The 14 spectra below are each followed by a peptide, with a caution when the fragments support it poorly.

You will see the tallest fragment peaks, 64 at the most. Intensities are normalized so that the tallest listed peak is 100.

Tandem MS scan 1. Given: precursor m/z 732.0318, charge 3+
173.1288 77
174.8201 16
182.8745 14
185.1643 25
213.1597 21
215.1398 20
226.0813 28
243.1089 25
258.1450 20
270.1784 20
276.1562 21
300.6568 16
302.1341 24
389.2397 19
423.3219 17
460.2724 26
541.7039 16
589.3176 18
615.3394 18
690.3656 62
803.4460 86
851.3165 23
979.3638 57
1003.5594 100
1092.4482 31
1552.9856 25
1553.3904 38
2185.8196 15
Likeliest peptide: NQDENIDQLVSILTEALEK with a sodium ion in place of a proton (+21.982 Da); the site is not settled
Conf.: fairly confident, 90%
Ions assigned:
173.1288 77 ?
174.8201 16 ?
182.8745 14 ?
185.1643 25 int. LV-CO
213.1597 21 int. LV
215.1398 20 int. LT
226.0813 28 b2-NH3
243.1089 25 b2
258.1450 20 y2-H2O
270.1784 20 ?
276.1562 21 y2
300.6568 16 ?
302.1341 24 int. TEA
389.2397 19 y3
423.3219 17 ?
460.2724 26 y4
541.7039 16 ?
589.3176 18 y5
615.3394 18 ?
690.3656 62 y6
803.4460 86 y7
851.3165 23 b7
979.3638 57 b8
1003.5594 100 y9
1092.4482 31 b9
1552.9856 25 ?
1553.3904 38 ?
2185.8196 15 ?

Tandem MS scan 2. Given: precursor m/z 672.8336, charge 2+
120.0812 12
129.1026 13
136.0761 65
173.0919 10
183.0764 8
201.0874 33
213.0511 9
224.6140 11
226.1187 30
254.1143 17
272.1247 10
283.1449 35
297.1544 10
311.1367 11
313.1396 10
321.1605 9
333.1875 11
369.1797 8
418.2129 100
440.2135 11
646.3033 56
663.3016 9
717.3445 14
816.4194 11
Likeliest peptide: EAAASVVAPMPC(pam)K
Conf.: leaning, 75%
Runners-up: another sequence or form (doubtful, 25%)
Ions assigned:
120.0812 12 ?
129.1026 13 y1-H2O
136.0761 65 ?
173.0919 10 a2
183.0764 8 b2-H2O
201.0874 33 b2
213.0511 9 ?
224.6140 11 ?
226.1187 30 ?
254.1143 17 b3-H2O
272.1247 10 b3
283.1449 35 ?
297.1544 10 ?
311.1367 11 ?
313.1396 10 ?
321.1605 9 y2
333.1875 11 ?
369.1797 8 ?
418.2129 100 y3
440.2135 11 ?
646.3033 56 y5
663.3016 9 ?
717.3445 14 y6
816.4194 11 y7

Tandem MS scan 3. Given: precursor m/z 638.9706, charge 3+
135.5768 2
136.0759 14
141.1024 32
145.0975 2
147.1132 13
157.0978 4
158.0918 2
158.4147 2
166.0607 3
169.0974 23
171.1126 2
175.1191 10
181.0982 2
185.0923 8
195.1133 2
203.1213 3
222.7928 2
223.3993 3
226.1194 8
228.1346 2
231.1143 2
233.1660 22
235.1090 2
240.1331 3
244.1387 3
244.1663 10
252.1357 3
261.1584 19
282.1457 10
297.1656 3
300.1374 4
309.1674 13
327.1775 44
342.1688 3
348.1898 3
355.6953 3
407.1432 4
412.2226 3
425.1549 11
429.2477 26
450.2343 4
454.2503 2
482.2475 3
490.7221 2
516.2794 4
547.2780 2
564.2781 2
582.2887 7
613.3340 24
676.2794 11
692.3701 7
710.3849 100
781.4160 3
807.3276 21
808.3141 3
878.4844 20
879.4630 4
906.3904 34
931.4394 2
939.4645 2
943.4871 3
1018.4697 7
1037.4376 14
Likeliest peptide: RST(ph)PPGMVMPAPPSPANK
Conf.: leaning, 80%
Runners-up: RS(ph)TPPGMVMPAPPSPANK (doubtful, 15%)
Localization is not certain.
Ions assigned (best match):
135.5768 2 ?
136.0759 14 ?
141.1024 32 int. PA-CO
145.0975 2 ?
147.1132 13 y1
157.0978 4 int. PS-CO
158.0918 2 ?
158.4147 2 ?
166.0607 3 ?
169.0974 23 int. PA
171.1126 2 ?
175.1191 10 ?
181.0982 2 ?
185.0923 8 int. PS
195.1133 2 int. PP
203.1213 3 ?
222.7928 2 ?
223.3993 3 ?
226.1194 8 ?
228.1346 2 ?
231.1143 2 ?
233.1660 22 ?
235.1090 2 ?
240.1331 3 ?
244.1387 3 b2
244.1663 10 ?
252.1357 3 int. PPG
261.1584 19 y2
282.1457 10 int. PPS
297.1656 3 ?
300.1374 4 int. MPA
309.1674 13 ?
327.1775 44 b3-H3PO4
342.1688 3 ?
348.1898 3 ?
355.6953 3 y7++
407.1432 4 b3-H2O
412.2226 3 y4-NH3
425.1549 11 b3
429.2477 26 y4
450.2343 4 int. PAPPS
454.2503 2 ?
482.2475 3 int. PPGMV
490.7221 2 ?
516.2794 4 y5
547.2780 2 ?
564.2781 2 int. PPSPAN
582.2887 7 ?
613.3340 24 y6
676.2794 11 b6
692.3701 7 y7-H2O
710.3849 100 y7
781.4160 3 y8
807.3276 21 b7
808.3141 3 ?
878.4844 20 y9
879.4630 4 ?
906.3904 34 b8
931.4394 2 ?
939.4645 2 b9-H3PO4
943.4871 3 ?
1018.4697 7 ?
1037.4376 14 b9

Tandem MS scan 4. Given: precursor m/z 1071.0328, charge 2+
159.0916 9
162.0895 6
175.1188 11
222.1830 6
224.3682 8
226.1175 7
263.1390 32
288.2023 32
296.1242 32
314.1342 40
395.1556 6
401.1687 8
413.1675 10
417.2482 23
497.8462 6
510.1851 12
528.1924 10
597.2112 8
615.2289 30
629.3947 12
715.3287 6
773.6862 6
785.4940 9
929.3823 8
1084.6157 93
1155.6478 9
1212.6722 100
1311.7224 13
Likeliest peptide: (fo)-ADPTDSSQVGAPMAGVLVELR
Conf.: leaning, 80%
Runners-up: ADPT(fo)DSSQVGAPMAGVLVELR (doubtful, 5%); another sequence or form (doubtful, 15%)
Localization is not certain.
Ions assigned (best match):
159.0916 9 ?
162.0895 6 ?
175.1188 11 y1
222.1830 6 ?
224.3682 8 ?
226.1175 7 int. GAP
263.1390 32 ?
288.2023 32 y2
296.1242 32 int. DPT-H2O
314.1342 40 int. DPT
395.1556 6 b4-H2O
401.1687 8 int. PTDS
413.1675 10 b4
417.2482 23 y3
497.8462 6 ?
510.1851 12 b5-H2O
528.1924 10 b5
597.2112 8 b6-H2O
615.2289 30 b6
629.3947 12 y5
715.3287 6 ?
773.6862 6 ?
785.4940 9 y7
929.3823 8 b9
1084.6157 93 y10
1155.6478 9 y11
1212.6722 100 y12
1311.7224 13 y13

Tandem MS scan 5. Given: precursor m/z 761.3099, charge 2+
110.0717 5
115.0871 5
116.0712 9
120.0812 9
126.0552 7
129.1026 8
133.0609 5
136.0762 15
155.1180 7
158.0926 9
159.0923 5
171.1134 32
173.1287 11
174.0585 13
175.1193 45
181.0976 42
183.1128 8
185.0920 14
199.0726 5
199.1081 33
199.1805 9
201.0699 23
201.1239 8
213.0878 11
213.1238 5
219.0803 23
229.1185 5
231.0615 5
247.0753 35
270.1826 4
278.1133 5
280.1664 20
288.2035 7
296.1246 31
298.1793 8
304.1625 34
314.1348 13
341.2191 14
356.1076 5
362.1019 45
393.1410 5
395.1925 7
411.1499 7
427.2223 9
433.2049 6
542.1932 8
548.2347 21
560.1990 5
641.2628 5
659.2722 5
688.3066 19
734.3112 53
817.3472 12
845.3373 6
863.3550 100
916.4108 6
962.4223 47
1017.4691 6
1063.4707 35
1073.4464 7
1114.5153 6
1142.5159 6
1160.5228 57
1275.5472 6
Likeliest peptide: MDDPTVEWS(fo)EER
Conf.: fairly confident, 90%
Modified residues: formylation on S9
Precursor mass error: -2.4 ppm
Ions assigned:
110.0717 5 ?
115.0871 5 ?
116.0712 9 ?
120.0812 9 ?
126.0552 7 ?
129.1026 8 ?
133.0609 5 ?
136.0762 15 ?
155.1180 7 ?
158.0926 9 y1-NH3
159.0923 5 imm(W)
171.1134 32 int. PT-CO
173.1287 11 int. TV-CO
174.0585 13 ?
175.1193 45 y1
181.0976 42 int. PT-H2O
183.1128 8 int. TV-H2O
185.0920 14 int. DP-CO
199.0726 5 ?
199.1081 33 int. PT
199.1805 9 ?
201.0699 23 ?
201.1239 8 int. TV
213.0878 11 int. DP
213.1238 5 ?
219.0803 23 a2
229.1185 5 int. VE
231.0615 5 int. DD
247.0753 35 b2
270.1826 4 ?
278.1133 5 ?
280.1664 20 int. PTV-H2O
288.2035 7 ?
296.1246 31 int. DPT-H2O
298.1793 8 int. PTV
304.1625 34 y2
314.1348 13 int. DPT
341.2191 14 ?
356.1076 5 ?
362.1019 45 b3
393.1410 5 ?
395.1925 7 ?
411.1499 7 ?
427.2223 9 int. PTVE
433.2049 6 y3
542.1932 8 b5-H2O
548.2347 21 y4
560.1990 5 b5
641.2628 5 b6-H2O
659.2722 5 b6
688.3066 19 ?
734.3112 53 y5
817.3472 12 ?
845.3373 6 y6-H2O
863.3550 100 y6
916.4108 6 ?
962.4223 47 y7
1017.4691 6 ?
1063.4707 35 y8
1073.4464 7 ?
1114.5153 6 ?
1142.5159 6 y9-H2O
1160.5228 57 y9
1275.5472 6 y10

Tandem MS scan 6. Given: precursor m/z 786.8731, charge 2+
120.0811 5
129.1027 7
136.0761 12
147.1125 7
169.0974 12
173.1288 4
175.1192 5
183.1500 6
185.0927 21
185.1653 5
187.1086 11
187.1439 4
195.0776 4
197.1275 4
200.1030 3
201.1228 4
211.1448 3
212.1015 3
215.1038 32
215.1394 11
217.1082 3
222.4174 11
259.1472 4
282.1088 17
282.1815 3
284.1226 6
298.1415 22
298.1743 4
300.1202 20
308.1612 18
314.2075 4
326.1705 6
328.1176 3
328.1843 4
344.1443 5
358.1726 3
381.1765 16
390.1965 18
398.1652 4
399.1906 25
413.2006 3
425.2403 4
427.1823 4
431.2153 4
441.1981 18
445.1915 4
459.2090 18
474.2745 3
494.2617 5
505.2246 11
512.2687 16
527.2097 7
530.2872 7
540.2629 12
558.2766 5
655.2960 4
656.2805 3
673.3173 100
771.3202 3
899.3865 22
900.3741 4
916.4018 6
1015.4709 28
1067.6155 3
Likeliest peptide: (fo)-VDTTLVQDPADNEK
Conf.: tentative, 40%
Runners-up: VDT(fo)TLVQDPADNEK (doubtful, 35%); VDTT(fo)LVQDPADNEK (doubtful, 15%)
Localization is not certain.
Ions assigned (best match):
120.0811 5 ?
129.1027 7 y1-H2O
136.0761 12 ?
147.1125 7 y1
169.0974 12 int. PA
173.1288 4 ?
175.1192 5 ?
183.1500 6 ?
185.0927 21 ?
185.1653 5 ?
187.1086 11 ?
187.1439 4 int. TL-CO
195.0776 4 ?
197.1275 4 int. TL-H2O
200.1030 3 ?
201.1228 4 ?
211.1448 3 ?
212.1015 3 ?
215.1038 32 a2
215.1394 11 int. TL
217.1082 3 ?
222.4174 11 ?
259.1472 4 ?
282.1088 17 ?
282.1815 3 ?
284.1226 6 int. DPA
298.1415 22 ?
298.1743 4 ?
300.1202 20 ?
308.1612 18 ?
314.2075 4 int. TLV
326.1705 6 ?
328.1176 3 ?
328.1843 4 ?
344.1443 5 b3
358.1726 3 ?
381.1765 16 ?
390.1965 18 y3
398.1652 4 int. PADN
399.1906 25 ?
413.2006 3 ?
425.2403 4 ?
427.1823 4 b4-H2O
431.2153 4 int. DTTL
441.1981 18 ?
445.1915 4 b4
459.2090 18 ?
474.2745 3 ?
494.2617 5 ?
505.2246 11 y4
512.2687 16 ?
527.2097 7 int. PADNE
530.2872 7 ?
540.2629 12 b5-H2O
558.2766 5 b5
655.2960 4 y6-H2O
656.2805 3 y6-NH3
673.3173 100 y6
771.3202 3 y7-NH3
899.3865 22 ?
900.3741 4 ?
916.4018 6 y8
1015.4709 28 y9
1067.6155 3 ?

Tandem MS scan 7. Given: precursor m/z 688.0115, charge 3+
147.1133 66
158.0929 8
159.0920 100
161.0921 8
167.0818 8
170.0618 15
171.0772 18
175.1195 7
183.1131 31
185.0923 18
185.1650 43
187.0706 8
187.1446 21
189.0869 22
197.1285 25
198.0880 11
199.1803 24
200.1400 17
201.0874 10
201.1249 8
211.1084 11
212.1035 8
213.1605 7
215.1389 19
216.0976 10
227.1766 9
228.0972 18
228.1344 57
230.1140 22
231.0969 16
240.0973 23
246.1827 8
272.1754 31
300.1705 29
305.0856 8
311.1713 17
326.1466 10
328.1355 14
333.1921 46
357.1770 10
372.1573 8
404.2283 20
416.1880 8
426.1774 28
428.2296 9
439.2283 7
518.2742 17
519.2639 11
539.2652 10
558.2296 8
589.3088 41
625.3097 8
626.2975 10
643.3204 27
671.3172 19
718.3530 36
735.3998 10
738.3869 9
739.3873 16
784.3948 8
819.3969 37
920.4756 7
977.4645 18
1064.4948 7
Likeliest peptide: INTQWLLT(fo)SGTTEANAWK
Conf.: leaning, 70%
Runners-up: INTQWLLTS(fo)GTTEANAWK (doubtful, 15%); another sequence or form (doubtful, 15%)
Localization is not certain.
Ions assigned (best match):
147.1133 66 y1
158.0929 8 ?
159.0920 100 imm(W)
161.0921 8 ?
167.0818 8 ?
170.0618 15 ?
171.0772 18 ?
175.1195 7 ?
183.1131 31 ?
185.0923 18 ?
185.1650 43 ?
187.0706 8 ?
187.1446 21 ?
189.0869 22 ?
197.1285 25 ?
198.0880 11 int. NT-H2O
199.1803 24 int. LL-CO
200.1400 17 a2
201.0874 10 int. EA
201.1249 8 ?
211.1084 11 b2-NH3
212.1035 8 int. TQ-H2O
213.1605 7 ?
215.1389 19 ?
216.0976 10 int. NT
227.1766 9 int. LL
228.0972 18 ?
228.1344 57 b2
230.1140 22 int. TQ
231.0969 16 int. TE
240.0973 23 ?
246.1827 8 ?
272.1754 31 int. WL-CO
300.1705 29 int. WL
305.0856 8 ?
311.1713 17 b3-H2O
326.1466 10 ?
328.1355 14 ?
333.1921 46 y2
357.1770 10 ?
372.1573 8 ?
404.2283 20 y3
416.1880 8 ?
426.1774 28 ?
428.2296 9 int. QWL
439.2283 7 b4-H2O
518.2742 17 y4
519.2639 11 ?
539.2652 10 ?
558.2296 8 ?
589.3088 41 y5
625.3097 8 b5-H2O
626.2975 10 b5-NH3
643.3204 27 b5
671.3172 19 ?
718.3530 36 y6
735.3998 10 ?
738.3869 9 b6-H2O
739.3873 16 b6-NH3
784.3948 8 ?
819.3969 37 y7
920.4756 7 ?
977.4645 18 y9
1064.4948 7 y10

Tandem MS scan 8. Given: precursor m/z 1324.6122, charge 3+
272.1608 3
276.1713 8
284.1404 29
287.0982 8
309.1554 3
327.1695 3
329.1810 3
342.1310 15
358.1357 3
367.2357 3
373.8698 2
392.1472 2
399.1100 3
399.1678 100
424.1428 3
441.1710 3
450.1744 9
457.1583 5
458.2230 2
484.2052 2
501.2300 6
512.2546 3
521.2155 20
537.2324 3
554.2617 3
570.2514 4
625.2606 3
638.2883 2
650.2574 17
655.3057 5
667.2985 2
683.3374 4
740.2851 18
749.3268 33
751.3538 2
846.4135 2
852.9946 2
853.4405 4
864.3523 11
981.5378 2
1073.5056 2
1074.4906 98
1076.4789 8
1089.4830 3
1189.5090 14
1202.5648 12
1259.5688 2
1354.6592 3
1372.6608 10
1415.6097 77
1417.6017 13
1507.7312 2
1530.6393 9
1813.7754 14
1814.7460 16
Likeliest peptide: EDFKPTQGGEIGITLN(deam)GDATLPWDPEDPLDVEAC(cam)DR
Conf.: tentative, 55%
Runners-up: EDFKPTQGGEIGITLNGDATLPWDPEDPLDVEAC(cam)DR isolated at M+1 (doubtful, 35%)
Either deamidation, or the instrument picked a heavier isotope.
Ions assigned (best match):
272.1608 3 int. GIT
276.1713 8 int. FK
284.1404 29 int. PW
287.0982 8 ?
309.1554 3 b5++
327.1695 3 int. PTQ
329.1810 3 ?
342.1310 15 int. DPE
358.1357 3 ?
367.2357 3 ?
373.8698 2 ?
392.1472 2 b3
399.1100 3 ?
399.1678 100 int. PWD
424.1428 3 ?
441.1710 3 ?
450.1744 9 y3
457.1583 5 int. DPED
458.2230 2 ?
484.2052 2 ?
501.2300 6 ?
512.2546 3 int. LPWD
521.2155 20 y4
537.2324 3 ?
554.2617 3 ?
570.2514 4 int. PTQGGE
625.2606 3 int. PWDPE
638.2883 2 ?
650.2574 17 y5
655.3057 5 ?
667.2985 2 int. PEDPLD
683.3374 4 ?
740.2851 18 int. PWDPED
749.3268 33 y6
751.3538 2 ?
846.4135 2 b7
852.9946 2 ?
853.4405 4 ?
864.3523 11 y7
981.5378 2 ?
1073.5056 2 ?
1074.4906 98 y9
1076.4789 8 ?
1089.4830 3 b10
1189.5090 14 y10
1202.5648 12 b11
1259.5688 2 ?
1354.6592 3 b13-H2O
1372.6608 10 b13
1415.6097 77 y12
1417.6017 13 ?
1507.7312 2 ?
1530.6393 9 y13
1813.7754 14 y15
1814.7460 16 ?

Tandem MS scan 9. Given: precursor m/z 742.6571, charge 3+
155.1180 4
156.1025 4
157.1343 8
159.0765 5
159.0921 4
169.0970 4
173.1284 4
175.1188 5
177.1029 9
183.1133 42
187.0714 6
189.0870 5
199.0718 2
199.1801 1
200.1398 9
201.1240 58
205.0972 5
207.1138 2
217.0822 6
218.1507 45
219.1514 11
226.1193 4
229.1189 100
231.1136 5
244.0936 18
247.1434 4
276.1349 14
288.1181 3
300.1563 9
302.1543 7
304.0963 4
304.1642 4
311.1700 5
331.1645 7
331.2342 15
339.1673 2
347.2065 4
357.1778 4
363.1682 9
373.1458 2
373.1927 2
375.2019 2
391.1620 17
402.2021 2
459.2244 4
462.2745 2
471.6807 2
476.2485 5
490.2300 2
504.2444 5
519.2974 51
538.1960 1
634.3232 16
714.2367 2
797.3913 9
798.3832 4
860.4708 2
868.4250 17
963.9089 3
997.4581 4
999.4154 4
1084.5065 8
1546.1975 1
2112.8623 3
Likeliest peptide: IDAGFVEGDTVSEAYDGMIAK, carrying a calcium ion in place of two protons (+37.947 Da) at an undetermined site
Conf.: fairly confident, 90%
Ions assigned:
155.1180 4 ?
156.1025 4 ?
157.1343 8 ?
159.0765 5 int. DA-CO
159.0921 4 ?
169.0970 4 ?
173.1284 4 ?
175.1188 5 ?
177.1029 9 int. GF-CO
183.1133 42 ?
187.0714 6 int. DA
189.0870 5 int. DT-CO
199.0718 2 int. DT-H2O
199.1801 1 ?
200.1398 9 y2-H2O
201.1240 58 a2
205.0972 5 int. GF
207.1138 2 ?
217.0822 6 int. DT
218.1507 45 y2
219.1514 11 int. FV-CO
226.1193 4 ?
229.1189 100 b2
231.1136 5 ?
244.0936 18 int. DAG
247.1434 4 int. FV
276.1349 14 int. AGF
288.1181 3 int. SEA
300.1563 9 b3
302.1543 7 int. GMI
304.0963 4 int. DGM
304.1642 4 int. GFV
311.1700 5 ?
331.1645 7 ?
331.2342 15 y3
339.1673 2 b4-H2O
347.2065 4 ?
357.1778 4 b4
363.1682 9 ?
373.1458 2 ?
373.1927 2 int. GMIA
375.2019 2 int. AGFV
391.1620 17 int. DAGF
402.2021 2 ?
459.2244 4 ?
462.2745 2 y4
471.6807 2 ?
476.2485 5 a5
490.2300 2 y9-H2O++
504.2444 5 b5
519.2974 51 y5
538.1960 1 ?
634.3232 16 y6
714.2367 2 ?
797.3913 9 y7
798.3832 4 ?
860.4708 2 ?
868.4250 17 y8
963.9089 3 y18++
997.4581 4 y9
999.4154 4 ?
1084.5065 8 y10
1546.1975 1 ?
2112.8623 3 y20

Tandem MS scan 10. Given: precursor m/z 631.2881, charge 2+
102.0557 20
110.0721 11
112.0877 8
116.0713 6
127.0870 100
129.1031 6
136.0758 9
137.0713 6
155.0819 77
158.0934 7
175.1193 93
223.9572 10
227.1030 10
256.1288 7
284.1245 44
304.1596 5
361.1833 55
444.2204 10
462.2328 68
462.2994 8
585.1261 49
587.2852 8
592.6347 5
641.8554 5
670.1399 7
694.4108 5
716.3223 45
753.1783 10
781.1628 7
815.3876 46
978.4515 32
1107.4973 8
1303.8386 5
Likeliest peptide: GPEYVED(-h2o)DSIR
Conf.: tentative, 40%
Runners-up: GPEYVEDD(-h2o)SIR (tentative, 40%); another sequence or form (doubtful, 20%)
Localization is not certain.
Ions assigned (best match):
102.0557 20 imm(E)
110.0721 11 ?
112.0877 8 imm(R-NH3)
116.0713 6 ?
127.0870 100 a2
129.1031 6 ?
136.0758 9 imm(Y)
137.0713 6 b2-H2O
155.0819 77 b2
158.0934 7 y1-NH3
175.1193 93 y1
223.9572 10 ?
227.1030 10 int. PE
256.1288 7 a3
284.1245 44 b3
304.1596 5 ?
361.1833 55 ?
444.2204 10 ?
462.2328 68 ?
462.2994 8 ?
585.1261 49 ?
587.2852 8 y5
592.6347 5 ?
641.8554 5 ?
670.1399 7 ?
694.4108 5 ?
716.3223 45 y6
753.1783 10 ?
781.1628 7 ?
815.3876 46 y7
978.4515 32 y8
1107.4973 8 y9
1303.8386 5 ?

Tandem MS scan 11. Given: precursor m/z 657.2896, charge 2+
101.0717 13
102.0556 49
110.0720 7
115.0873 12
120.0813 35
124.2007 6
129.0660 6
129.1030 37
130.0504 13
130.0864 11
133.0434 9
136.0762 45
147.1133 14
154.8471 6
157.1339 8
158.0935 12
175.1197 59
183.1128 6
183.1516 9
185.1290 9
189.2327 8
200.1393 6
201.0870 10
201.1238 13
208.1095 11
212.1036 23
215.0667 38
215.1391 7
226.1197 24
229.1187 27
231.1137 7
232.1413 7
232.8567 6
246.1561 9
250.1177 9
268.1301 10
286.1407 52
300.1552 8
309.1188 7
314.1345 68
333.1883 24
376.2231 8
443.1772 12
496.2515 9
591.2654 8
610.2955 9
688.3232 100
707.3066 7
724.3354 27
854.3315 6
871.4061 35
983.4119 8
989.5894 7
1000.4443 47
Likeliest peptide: (fo)-GEVEFNNYSAR
Conf.: fairly confident, 90%
Modified residues: formylation on the N-terminus
Precursor mass error: -2.9 ppm
Ions assigned:
101.0717 13 ?
102.0556 49 imm(E)
110.0720 7 ?
115.0873 12 ?
120.0813 35 imm(F)
124.2007 6 ?
129.0660 6 ?
129.1030 37 ?
130.0504 13 ?
130.0864 11 ?
133.0434 9 ?
136.0762 45 imm(Y)
147.1133 14 ?
154.8471 6 ?
157.1339 8 ?
158.0935 12 y1-NH3
175.1197 59 y1
183.1128 6 ?
183.1516 9 ?
185.1290 9 ?
189.2327 8 ?
200.1393 6 ?
201.0870 10 ?
201.1238 13 int. EV-CO
208.1095 11 ?
212.1036 23 ?
215.0667 38 b2
215.1391 7 ?
226.1197 24 ?
229.1187 27 int. EV
231.1137 7 ?
232.1413 7 ?
232.8567 6 ?
246.1561 9 y2
250.1177 9 ?
268.1301 10 ?
286.1407 52 a3
300.1552 8 ?
309.1188 7 ?
314.1345 68 b3
333.1883 24 y3
376.2231 8 ?
443.1772 12 b4
496.2515 9 y4
591.2654 8 ?
610.2955 9 y5
688.3232 100 ?
707.3066 7 y6-NH3
724.3354 27 y6
854.3315 6 ?
871.4061 35 y7
983.4119 8 ?
989.5894 7 ?
1000.4443 47 y8

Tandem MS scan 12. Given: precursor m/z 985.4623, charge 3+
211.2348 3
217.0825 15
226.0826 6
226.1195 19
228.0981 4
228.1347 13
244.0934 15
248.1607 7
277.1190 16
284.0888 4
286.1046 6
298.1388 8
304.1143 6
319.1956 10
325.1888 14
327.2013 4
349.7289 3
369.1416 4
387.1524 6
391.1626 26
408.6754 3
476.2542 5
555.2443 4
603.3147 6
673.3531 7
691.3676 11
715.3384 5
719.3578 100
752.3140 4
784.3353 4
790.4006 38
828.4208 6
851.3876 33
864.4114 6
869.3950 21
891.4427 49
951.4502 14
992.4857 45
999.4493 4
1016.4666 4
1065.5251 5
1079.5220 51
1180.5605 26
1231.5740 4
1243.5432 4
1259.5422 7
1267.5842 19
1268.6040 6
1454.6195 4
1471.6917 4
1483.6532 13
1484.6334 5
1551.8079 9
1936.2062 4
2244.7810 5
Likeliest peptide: EGDDKPQVFENIVSESTSTTAPTS(fo)SATK
Conf.: doubtful, 35%
Runners-up: EGDDKPQVFENIVSESTSTTAPTSS(fo)ATK (doubtful, 35%); EGDDKPQVFENIVSESTSTTAPT(fo)SSATK (doubtful, 20%)
Localization is not certain.
Ions assigned (best match):
211.2348 3 ?
217.0825 15 int. SE
226.0826 6 int. EN-H2O
226.1195 19 int. PQ
228.0981 4 ?
228.1347 13 int. QV
244.0934 15 int. EN
248.1607 7 y2
277.1190 16 int. FE
284.0888 4 b3-H2O
286.1046 6 int. SES-H2O
298.1388 8 ?
304.1143 6 int. SES
319.1956 10 y3
325.1888 14 ?
327.2013 4 int. NIV
349.7289 3 ?
369.1416 4 ?
387.1524 6 ?
391.1626 26 int. FEN
408.6754 3 ?
476.2542 5 ?
555.2443 4 ?
603.3147 6 ?
673.3531 7 ?
691.3676 11 ?
715.3384 5 int. PQVFEN
719.3578 100 y7
752.3140 4 b7-H2O
784.3353 4 ?
790.4006 38 y8
828.4208 6 ?
851.3876 33 b8-H2O
864.4114 6 ?
869.3950 21 b8
891.4427 49 y9
951.4502 14 ?
992.4857 45 y10
999.4493 4 b9-NH3
1016.4666 4 b9
1065.5251 5 ?
1079.5220 51 y11
1180.5605 26 y12
1231.5740 4 ?
1243.5432 4 ?
1259.5422 7 b11
1267.5842 19 y13
1268.6040 6 ?
1454.6195 4 ?
1471.6917 4 b13
1483.6532 13 y15
1484.6334 5 ?
1551.8079 9 ?
1936.2062 4 ?
2244.7810 5 ?

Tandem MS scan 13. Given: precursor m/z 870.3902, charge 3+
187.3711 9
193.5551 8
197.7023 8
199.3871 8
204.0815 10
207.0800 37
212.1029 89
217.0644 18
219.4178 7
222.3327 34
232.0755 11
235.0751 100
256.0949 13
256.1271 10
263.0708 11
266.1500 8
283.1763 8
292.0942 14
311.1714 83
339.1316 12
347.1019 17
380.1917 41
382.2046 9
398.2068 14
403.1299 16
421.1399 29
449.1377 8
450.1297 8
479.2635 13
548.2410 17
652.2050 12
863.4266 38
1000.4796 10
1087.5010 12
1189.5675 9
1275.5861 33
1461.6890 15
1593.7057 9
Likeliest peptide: M(ox)SGEC(cam)APNVSVSVSTSHTTIS(fo)GGGSR
Conf.: doubtful, 20%
Runners-up: M(ox)SGEC(cam)APNVSVSVSTSHTTISGGGS(fo)R (doubtful, 20%); another sequence or form (tentative, 60%)
Localization is not certain.
Ions assigned (best match):
187.3711 9 ?
193.5551 8 ?
197.7023 8 ?
199.3871 8 ?
204.0815 10 int. C(cam)A-CO
207.0800 37 a2
212.1029 89 int. PN
217.0644 18 b2-H2O
219.4178 7 ?
222.3327 34 ?
232.0755 11 int. C(cam)A
235.0751 100 b2
256.0949 13 ?
256.1271 10 ?
263.0708 11 ?
266.1500 8 ?
283.1763 8 ?
292.0942 14 b3
311.1714 83 int. PNV
339.1316 12 ?
347.1019 17 int. GEC(cam)
380.1917 41 ?
382.2046 9 int. APNV
398.2068 14 ?
403.1299 16 b4-H2O
421.1399 29 b4
449.1377 8 ?
450.1297 8 ?
479.2635 13 ?
548.2410 17 y6
652.2050 12 b6
863.4266 38 y9
1000.4796 10 y10
1087.5010 12 y11
1189.5675 9 ?
1275.5861 33 y13
1461.6890 15 y15
1593.7057 9 ?

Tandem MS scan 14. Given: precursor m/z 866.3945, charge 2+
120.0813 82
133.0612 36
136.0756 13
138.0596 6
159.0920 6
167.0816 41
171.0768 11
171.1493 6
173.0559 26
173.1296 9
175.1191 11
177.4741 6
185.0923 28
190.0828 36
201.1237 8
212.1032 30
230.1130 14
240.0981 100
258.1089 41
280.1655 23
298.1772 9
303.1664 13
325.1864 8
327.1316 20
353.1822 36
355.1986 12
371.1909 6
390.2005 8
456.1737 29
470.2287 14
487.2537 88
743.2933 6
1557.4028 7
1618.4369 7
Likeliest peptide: (fo)-AASINPNDESAFPSLGN
Conf.: fairly confident, 85%
Runners-up: another sequence or form (doubtful, 15%)
Modified residues: formylation on the N-terminus
Precursor mass error: -0.2 ppm
Ions assigned:
120.0813 82 imm(F)
133.0612 36 y1
136.0756 13 ?
138.0596 6 ?
159.0920 6 ?
167.0816 41 int. PS-H2O
171.0768 11 b2
171.1493 6 ?
173.0559 26 y2-NH3
173.1296 9 int. SI-CO
175.1191 11 ?
177.4741 6 ?
185.0923 28 int. PS
190.0828 36 y2
201.1237 8 int. SI
212.1032 30 int. NP
230.1130 14 a3
240.0981 100 b3-H2O
258.1089 41 b3
280.1655 23 int. PSL-H2O
298.1772 9 int. PSL
303.1664 13 y3
325.1864 8 int. INP
327.1316 20 int. PND
353.1822 36 b4-H2O
355.1986 12 int. PSLG
371.1909 6 b4
390.2005 8 y4
456.1737 29 int. PNDE
470.2287 14 y5-NH3
487.2537 88 y5
743.2933 6 ?
1557.4028 7 ?
1618.4369 7 ?

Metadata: Species sampled: Sordaria macrospora. The protease here was trypsin. Note that the instrument was Q Exactive HF. Fragments with a clear isotope pattern were recalculated as singly charged ions.